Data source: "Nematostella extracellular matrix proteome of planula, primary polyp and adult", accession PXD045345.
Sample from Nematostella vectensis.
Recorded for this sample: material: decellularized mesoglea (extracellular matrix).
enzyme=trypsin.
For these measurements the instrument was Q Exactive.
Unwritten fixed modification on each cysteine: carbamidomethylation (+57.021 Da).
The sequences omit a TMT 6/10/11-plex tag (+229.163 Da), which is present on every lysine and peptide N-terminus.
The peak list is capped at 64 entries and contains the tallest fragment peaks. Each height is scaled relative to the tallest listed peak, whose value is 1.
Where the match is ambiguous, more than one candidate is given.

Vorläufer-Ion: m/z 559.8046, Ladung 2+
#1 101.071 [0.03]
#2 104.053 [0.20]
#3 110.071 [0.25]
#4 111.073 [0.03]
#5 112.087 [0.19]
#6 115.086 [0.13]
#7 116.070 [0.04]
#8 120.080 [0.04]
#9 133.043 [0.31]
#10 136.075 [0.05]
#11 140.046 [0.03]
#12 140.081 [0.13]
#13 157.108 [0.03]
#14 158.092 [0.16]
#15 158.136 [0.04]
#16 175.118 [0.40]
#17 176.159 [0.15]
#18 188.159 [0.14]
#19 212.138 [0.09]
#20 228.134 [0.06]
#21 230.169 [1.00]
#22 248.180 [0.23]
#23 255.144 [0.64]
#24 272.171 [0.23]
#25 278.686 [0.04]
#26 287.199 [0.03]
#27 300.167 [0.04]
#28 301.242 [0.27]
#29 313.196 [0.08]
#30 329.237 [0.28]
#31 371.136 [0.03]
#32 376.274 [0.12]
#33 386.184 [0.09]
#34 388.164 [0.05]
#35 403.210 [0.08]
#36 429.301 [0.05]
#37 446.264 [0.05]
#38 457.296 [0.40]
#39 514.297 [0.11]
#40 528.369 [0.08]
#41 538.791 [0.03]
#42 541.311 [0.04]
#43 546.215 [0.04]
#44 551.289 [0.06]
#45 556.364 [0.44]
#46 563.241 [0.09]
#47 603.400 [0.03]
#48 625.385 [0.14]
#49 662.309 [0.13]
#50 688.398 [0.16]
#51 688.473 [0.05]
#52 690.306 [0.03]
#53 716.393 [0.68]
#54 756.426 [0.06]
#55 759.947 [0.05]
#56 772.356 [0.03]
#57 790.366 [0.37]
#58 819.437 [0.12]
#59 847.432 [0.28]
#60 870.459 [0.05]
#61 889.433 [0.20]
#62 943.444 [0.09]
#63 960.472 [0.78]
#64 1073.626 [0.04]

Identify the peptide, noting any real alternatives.
VQVCMPR (0.99)

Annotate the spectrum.
101.071: imm. Q
104.053: imm. M
112.087: imm. R-NH3
133.043: imm. C(cam)
157.108: y1-H2O
158.092: y1-NH3
175.118: y1
228.134: int QV
230.169: intact tag
255.144: y2-NH3
272.171: y2
301.242: a1
329.237: b1
386.184: y3-NH3
388.164: int QVC
403.210: y3
429.301: a2
457.296: b2
528.369: a3
546.215: y4-NH3
551.289: prec-NH3++
556.364: b3
563.241: y4
662.309: y5
688.398: a4
716.393: b4
790.366: y6
819.437: a5
847.432: b5

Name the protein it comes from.
fumarate hydratase (NEMVEDRAFT_v1g237597, A7SYK1), residues 250 to 256 (shared; other genes: 1).

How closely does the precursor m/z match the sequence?
Theoretical m/z 559.8042; mass error +0.7 ppm.

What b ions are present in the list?
b1, b2, b3, b4 and b5.

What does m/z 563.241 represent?
m/z 563.241 is assigned as y4, that is, the last 4 residues (CMPR), charge 1+.